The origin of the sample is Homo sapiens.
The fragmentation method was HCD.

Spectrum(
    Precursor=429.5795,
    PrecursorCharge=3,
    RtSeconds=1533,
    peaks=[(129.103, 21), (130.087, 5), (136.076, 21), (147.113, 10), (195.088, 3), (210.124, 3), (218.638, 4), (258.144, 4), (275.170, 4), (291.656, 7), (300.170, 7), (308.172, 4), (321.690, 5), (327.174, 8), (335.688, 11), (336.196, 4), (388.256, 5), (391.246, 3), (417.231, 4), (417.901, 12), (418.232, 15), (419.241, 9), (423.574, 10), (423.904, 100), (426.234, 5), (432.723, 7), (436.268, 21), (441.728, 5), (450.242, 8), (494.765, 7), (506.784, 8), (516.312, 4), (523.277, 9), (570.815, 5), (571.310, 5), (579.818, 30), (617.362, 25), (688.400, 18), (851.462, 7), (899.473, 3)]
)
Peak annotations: 147.113 is y1 +K, 275.170 is y2 +Q, 388.256 is y3 +L, 516.312 is y4 +Q, 617.362 is y5 +T, 688.400 is y6 +A, 851.462 is y7 +Y, 426.234 is y7^2+, 494.765 is y8^2+ +H, 523.277 is y9^2+ +G, 579.818 is y10^2+ +L, 436.268 is b4, 218.638 is b4^2+, 300.170 is b5^2+ +Y, 335.688 is b6^2+ +A, 899.473 is b8 +TQ, 450.242 is b8^2+, 506.784 is b9^2+ +L, 570.815 is b10^2+ +Q, 129.103 is y1-H2O, 130.087 is y1-NH3, 258.144 is y2-NH3, 417.231 is y7-H2O^2+, 571.310 is y10-NH3^2+, 419.241 is b4-NH3, 210.124 is b4-NH3^2+, 291.656 is b5-NH3^2+, 327.174 is b6-NH3^2+, 441.728 is b8-NH3^2+, 423.574 is precursor-H2O^3+, 423.904 is precursor-NH3^3+, 195.088 is int(GH), 308.172 is int(LGH), 136.076 is imm. Y
Call: KLGHYATQLQK, 99%
PTMs: none | Formula: C58H95N17O16 | Share of listed intensity explained: 90% | Bond coverage: 10 of 10 | Protein match: Signal transducer and activator of transcription 5A (STAT5A, P42229) | Position in protein: 86-96 | Protein's organism: Homo sapiens